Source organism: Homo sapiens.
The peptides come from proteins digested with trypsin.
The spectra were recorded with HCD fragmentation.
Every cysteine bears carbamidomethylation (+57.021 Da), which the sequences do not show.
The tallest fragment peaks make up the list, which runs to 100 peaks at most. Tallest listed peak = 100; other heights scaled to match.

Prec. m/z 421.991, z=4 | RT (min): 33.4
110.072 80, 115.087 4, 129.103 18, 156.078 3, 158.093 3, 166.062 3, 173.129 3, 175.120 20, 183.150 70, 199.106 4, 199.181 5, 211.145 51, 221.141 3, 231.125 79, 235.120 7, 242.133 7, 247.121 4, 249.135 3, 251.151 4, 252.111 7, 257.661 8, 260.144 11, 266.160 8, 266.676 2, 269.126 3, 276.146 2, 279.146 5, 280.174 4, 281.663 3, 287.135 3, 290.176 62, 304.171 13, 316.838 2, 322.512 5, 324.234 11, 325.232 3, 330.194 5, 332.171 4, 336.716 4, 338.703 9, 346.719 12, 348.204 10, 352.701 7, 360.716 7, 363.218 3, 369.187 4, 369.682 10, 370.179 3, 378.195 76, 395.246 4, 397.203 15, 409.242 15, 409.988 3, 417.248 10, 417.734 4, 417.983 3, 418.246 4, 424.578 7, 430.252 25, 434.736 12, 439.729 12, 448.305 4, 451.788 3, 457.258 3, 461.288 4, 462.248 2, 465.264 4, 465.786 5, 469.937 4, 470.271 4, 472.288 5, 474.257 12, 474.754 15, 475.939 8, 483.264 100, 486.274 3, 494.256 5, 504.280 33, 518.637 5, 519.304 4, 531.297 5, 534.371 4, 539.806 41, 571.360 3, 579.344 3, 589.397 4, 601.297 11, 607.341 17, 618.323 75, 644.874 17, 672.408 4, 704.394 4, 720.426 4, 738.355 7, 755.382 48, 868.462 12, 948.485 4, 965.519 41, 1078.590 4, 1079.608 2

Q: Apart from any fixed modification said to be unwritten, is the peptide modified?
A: The answer is no.

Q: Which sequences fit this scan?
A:
1. MKHPIIPIHNSLER - high

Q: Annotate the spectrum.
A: imm. H (110.072), y1-NH3 (158.093), y1 (175.120), PI-CO internal (183.150), b3^2+ (199.106), PI internal (211.145), HP internal (235.120), b2-H2O (242.133), IH internal (251.151), HN internal (252.111), b2 (260.144), KH internal (266.160), y2-NH3 (287.135), b5^2+ (304.171), y8^3+ (322.512), HPI internal (348.204), b6^2+ (360.716), KHP internal (363.218), y6-H2O^2+ (369.187), y6-NH3^2+ (369.682), y6^2+ (378.195), b3 (397.203), b7^2+ (409.242), y3 (417.248), precursor-NH3^4+ (417.734), precursor-NH3^4+ M+1 (417.983), y11^3+ (430.252), y7^2+ (434.736), HPII internal (461.288), PIHN internal (462.248), b8^2+ (465.786), y8-H2O^2+ (474.257), y8-NH3^2+ (474.754), y12^3+ (475.939), y8^2+ (483.264), b4 (494.256), y4 (504.280), y13^3+ (518.637), y9-NH3^2+ (531.297), y9^2+ (539.806), a5 (579.344), y5-NH3 (601.297), b5 (607.341), y5 (618.323), y11^2+ (644.874), y12-H2O^2+ (704.394), b6 (720.426), y6-NH3 (738.355), y6 (755.382), y7 (868.462), y8-NH3 (948.485), y8 (965.519)